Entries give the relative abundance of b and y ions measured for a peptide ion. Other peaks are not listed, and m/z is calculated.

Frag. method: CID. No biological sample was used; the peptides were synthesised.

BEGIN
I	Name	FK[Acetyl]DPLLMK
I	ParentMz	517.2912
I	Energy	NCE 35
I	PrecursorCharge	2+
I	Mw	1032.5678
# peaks
(278.15 9)[y2] (301.19 6)[y5++] (318.18 36)[b2] (391.24 6)[y3] (433.21 45)[b3]
(444.24 8)[b7++] (504.32 2)[y4] (601.37 62)[y5] (643.34 5)[b5] (716.40 100)[y6]
(756.43 14)[b6] (886.51 7)[y7] (887.47 14)[b7]
END

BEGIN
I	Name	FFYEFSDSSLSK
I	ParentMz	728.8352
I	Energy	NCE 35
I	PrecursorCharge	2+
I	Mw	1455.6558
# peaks
(234.14 5)[y2] (295.14 29)[b2] (347.23 3)[y3] (434.26 8)[y4] (435.71 1)[y8++]
(458.21 15)[b3] (521.29 17)[y5] (581.77 17)[y10++] (587.25 25)[b4] (636.32 17)[y6]
(723.35 19)[y7] (821.35 7)[b6] (870.42 69)[y8] (936.38 5)[b7] (999.46 44)[y9]
(1023.41 6)[b8] (1110.44 2)[b9] (1162.53 100)[y10] (1223.53 5)[b10] (1309.59 2)[y11]
(1310.56 5)[b11]
END

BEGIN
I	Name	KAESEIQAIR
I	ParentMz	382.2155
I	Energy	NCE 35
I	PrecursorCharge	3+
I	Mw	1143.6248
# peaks
(175.12 7)[y1] (180.12 3)[y3++] (244.15 32)[y4++] (273.13 4)[b5++] (288.20 24)[y2]
(300.70 20)[y5++] (329.67 52)[b6++] (359.24 96)[y3] (365.22 2)[y6++] (393.70 41)[b7++]
(408.73 3)[y7++] (416.21 2)[b4] (429.22 20)[b8++] (485.76 4)[b9++] (487.30 100)[y4]
(545.26 96)[b5] (600.38 3)[y5] (658.34 36)[b6] (786.40 2)[b7]
END

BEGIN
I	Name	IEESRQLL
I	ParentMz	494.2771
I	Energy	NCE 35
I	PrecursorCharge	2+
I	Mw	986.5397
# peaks
(243.13 44)[b2] (245.19 6)[y2] (372.18 24)[b3] (373.24 6)[y3] (428.73 83)[b7++]
(437.74 6)[y7++] (459.21 2)[b4] (529.35 5)[y4] (615.31 7)[b5] (616.38 21)[y5]
(743.37 23)[b6] (745.42 100)[y6] (856.45 21)[b7] (874.46 11)[y7]
END

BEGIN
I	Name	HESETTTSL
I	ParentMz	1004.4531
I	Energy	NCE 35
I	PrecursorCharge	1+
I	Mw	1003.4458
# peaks
(320.18 1)[y3] (354.14 5)[b3] (421.23 4)[y4] (483.18 29)[b4] (522.28 5)[y5]
(584.23 44)[b5] (651.32 3)[y6] (685.28 42)[b6] (738.35 12)[y7] (786.33 89)[b7]
(867.39 14)[y8] (873.36 100)[b8]
END

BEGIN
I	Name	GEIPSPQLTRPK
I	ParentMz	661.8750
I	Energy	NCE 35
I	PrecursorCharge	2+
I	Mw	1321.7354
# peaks
(244.17 3)[y2] (300.16 3)[b3] (371.73 2)[y6++] (400.27 3)[y3] (420.26 30)[y7++]
(463.77 4)[y8++] (484.24 2)[b5] (501.31 5)[y4] (512.30 100)[y9++] (568.84 48)[y10++]
(614.40 5)[y5] (742.46 1)[y6] (822.44 2)[b8] (839.51 17)[y7] (923.48 2)[b9]
(926.54 6)[y8] (1023.59 34)[y9] (1079.58 5)[b10] (1176.64 1)[b11]
END

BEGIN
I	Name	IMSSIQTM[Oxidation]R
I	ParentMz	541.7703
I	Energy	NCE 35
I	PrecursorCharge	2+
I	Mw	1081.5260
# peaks
(175.12 1)[y1] (245.13 19)[b2] (322.15 3)[y2] (332.16 8)[b3] (419.71 13)[y7++]
(423.20 13)[y3] (485.23 12)[y8++] (551.26 24)[y4] (660.34 5)[b6] (664.34 10)[y5]
(751.38 15)[y6] (761.39 1)[b7] (838.41 100)[y7] (908.42 2)[b8] (969.45 3)[y8]
END

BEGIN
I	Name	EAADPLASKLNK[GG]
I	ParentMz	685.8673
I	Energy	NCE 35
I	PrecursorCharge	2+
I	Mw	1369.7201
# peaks
(201.09 1)[b2] (261.16 15)[y1] (272.12 1)[b3] (375.20 13)[y2] (387.15 16)[b4]
(387.73 1)[y6++] (444.27 1)[y7++] (484.20 15)[b5] (488.28 9)[y3] (492.80 71)[y8++]
(498.77 1)[b10++] (550.31 14)[y9++] (585.83 14)[y10++] (597.29 11)[b6] (616.38 16)[y4]
(621.35 5)[y11++] (668.33 47)[b7] (703.41 52)[y5] (755.36 8)[b8] (774.45 49)[y6]
(883.45 3)[b9] (887.53 10)[y7] (984.58 100)[y8] (996.54 9)[b10] (1099.61 9)[y9]
(1110.58 13)[b11] (1170.65 2)[y10]
END

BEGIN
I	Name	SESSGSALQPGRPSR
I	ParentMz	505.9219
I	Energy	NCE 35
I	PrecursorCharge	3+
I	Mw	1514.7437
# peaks
(217.08 22)[b2] (286.67 3)[y5++] (304.11 4)[b3] (335.19 6)[y6++] (391.15 2)[b4]
(399.22 7)[y7++] (448.17 1)[b5] (455.76 9)[y8++] (491.28 6)[y9++] (535.20 10)[b6]
(563.31 17)[y11++] (606.24 1)[b7] (606.83 20)[y12++] (650.34 100)[y13++] (719.32 1)[b8]
END

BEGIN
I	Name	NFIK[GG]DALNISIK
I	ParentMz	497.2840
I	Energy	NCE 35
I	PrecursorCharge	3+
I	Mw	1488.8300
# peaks
(230.66 1)[y4++] (260.20 1)[y2] (262.12 21)[b2] (287.68 1)[y5++] (309.17 1)[b4++]
(344.22 3)[y6++] (347.23 7)[y3] (366.69 4)[b5++] (375.20 13)[b3] (379.74 3)[y7++]
(402.21 6)[b6++] (437.26 5)[y8++] (458.75 6)[b7++] (460.31 18)[y4] (515.77 3)[b8++]
(558.32 27)[y9++] (572.31 2)[b9++] (574.36 23)[y5] (614.87 100)[y10++] (615.83 73)[b10++]
(617.34 4)[b4] (672.37 5)[b11++] (687.44 9)[y6] (688.40 20)[y11++] (732.37 2)[b5]
(758.48 2)[y7] (803.40 2)[b6] (873.50 2)[y8] (1115.64 3)[y9] (1228.73 1)[y10]
END

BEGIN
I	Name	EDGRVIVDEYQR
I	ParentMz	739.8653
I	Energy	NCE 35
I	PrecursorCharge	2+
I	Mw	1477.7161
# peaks
(466.24 5)[y3] (595.28 23)[y4] (617.83 100)[y10++] (675.34 10)[y11++] (710.31 3)[y5]
(769.42 2)[b7] (809.38 3)[y6] (884.45 17)[b8] (922.46 3)[y7] (1013.49 3)[b9]
(1021.53 3)[y8] (1304.61 2)[b11]
END

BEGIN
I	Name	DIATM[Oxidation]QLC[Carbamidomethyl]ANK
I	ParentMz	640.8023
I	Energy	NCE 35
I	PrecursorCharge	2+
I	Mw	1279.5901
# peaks
(229.12 12)[b2] (261.16 11)[y2] (300.16 10)[b3] (332.19 19)[y3] (401.20 9)[b4]
(440.70 5)[y7++] (491.23 24)[y8++] (492.22 55)[y4] (526.75 100)[y9++] (548.24 8)[b5]
(583.29 4)[y10++] (605.31 15)[y5] (676.30 9)[b6] (733.37 18)[y6] (789.38 46)[b7]
(880.40 23)[y7] (949.41 24)[b8] (981.45 32)[y8] (1020.45 24)[b9] (1052.49 33)[y9]
(1134.49 24)[b10]
END

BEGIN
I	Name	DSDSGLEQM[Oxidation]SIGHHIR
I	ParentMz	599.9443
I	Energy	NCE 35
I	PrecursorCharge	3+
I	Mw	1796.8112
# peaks
(175.12 4)[y1] (203.07 7)[b2] (213.13 2)[y3++] (281.66 3)[y4++] (288.20 1)[y2]
(310.17 3)[y5++] (318.09 5)[b3] (405.13 8)[b4] (410.23 4)[y7++] (425.26 4)[y3]
(462.15 3)[b5] (483.75 5)[y8++] (547.78 12)[y9++] (562.32 6)[y4] (575.23 9)[b6]
(612.30 26)[y10++] (619.34 4)[y5] (668.84 19)[y11++] (687.29 2)[b13++] (697.35 47)[y12++]
(704.27 5)[b7] (732.43 6)[y6] (740.87 79)[y13++] (755.82 1)[b14++] (798.38 100)[y14++]
(812.36 3)[b15++] (832.33 2)[b8] (841.90 2)[y15++]
END

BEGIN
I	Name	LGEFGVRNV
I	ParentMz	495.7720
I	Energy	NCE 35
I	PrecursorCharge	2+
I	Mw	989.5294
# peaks
(171.11 19)[b2] (232.13 10)[y2] (272.66 5)[y5++] (300.16 38)[b3] (388.23 52)[y3]
(410.72 10)[y7++] (437.23 62)[b8++] (447.22 48)[b4] (487.30 90)[y4] (504.25 5)[b5]
(544.32 100)[y5] (603.31 19)[b6] (691.39 86)[y6] (759.41 24)[b7] (820.43 14)[y7]
(873.46 5)[b8] (877.45 19)[y8]
END